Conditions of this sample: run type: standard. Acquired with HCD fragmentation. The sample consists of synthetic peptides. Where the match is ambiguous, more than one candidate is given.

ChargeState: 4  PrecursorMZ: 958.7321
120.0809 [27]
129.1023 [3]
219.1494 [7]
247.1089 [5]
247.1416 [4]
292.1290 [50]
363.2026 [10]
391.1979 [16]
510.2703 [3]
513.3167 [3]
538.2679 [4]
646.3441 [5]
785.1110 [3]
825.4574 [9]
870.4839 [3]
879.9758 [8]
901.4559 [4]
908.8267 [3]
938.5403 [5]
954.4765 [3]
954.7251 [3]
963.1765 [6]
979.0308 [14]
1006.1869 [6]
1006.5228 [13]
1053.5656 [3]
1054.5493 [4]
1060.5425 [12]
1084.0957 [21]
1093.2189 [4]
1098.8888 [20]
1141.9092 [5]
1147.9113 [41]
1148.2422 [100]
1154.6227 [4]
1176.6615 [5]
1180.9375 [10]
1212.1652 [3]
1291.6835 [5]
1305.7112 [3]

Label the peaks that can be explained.
  513.3167 y4
  825.4574 y7
  938.5403 y8
  1053.5656 y9
  1154.6227 y10
  1291.6835 y11
  646.3441 y11^2+
  879.9758 y16^2+
  979.0308 y18^2+
  1084.0957 y20^2+
  1176.6615 y22^2+
  1212.1652 y23^2+
  870.4839 y24^3+
  908.8267 y25^3+
  963.1765 y26^3+
  1006.1869 y27^3+
  1060.5425 y28^3+
  1098.8888 y29^3+
  1147.9113 y30^3+
  1180.9375 y31^3+
  292.1290 b3
  391.1979 b4
  538.2679 b5
  363.2026 a4
  510.2703 a5
  954.4765 prec-NH3^4+
  120.0809 imm F
  954.7251 prec-NH3^4+ isotope
  1006.5228 y27^3+ isotope
  1148.2422 y30^3+ isotope

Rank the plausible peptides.
SGFVFDYEYDWAGKPLPTPIGTVHTDLPSQPQLR (confidence 0.99)

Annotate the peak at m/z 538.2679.
The peak at m/z 538.2679 comes from b5, that is, the first 5 residues (SGFVF), charge 1+.